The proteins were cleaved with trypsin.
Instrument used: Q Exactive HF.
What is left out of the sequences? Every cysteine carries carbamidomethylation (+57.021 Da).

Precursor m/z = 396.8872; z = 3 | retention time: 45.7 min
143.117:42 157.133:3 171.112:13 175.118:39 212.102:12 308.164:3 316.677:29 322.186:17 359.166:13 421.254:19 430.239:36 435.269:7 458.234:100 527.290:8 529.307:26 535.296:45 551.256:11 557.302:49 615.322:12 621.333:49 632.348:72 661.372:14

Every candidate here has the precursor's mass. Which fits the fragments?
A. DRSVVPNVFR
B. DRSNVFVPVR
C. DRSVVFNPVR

Answer: A

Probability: 99%
Fragment matches: y1+ (175.118), y2+ (322.186), y3+ (421.254), y4+ (535.296), y5+ (632.348), y5++ (316.677), b3+ (359.166), b4+ (458.234), b5+ (557.302), y5-NH3+ (615.322), y5-NH3++ (308.164), a4+ (430.239), a5+ (529.307), int. PN (212.102)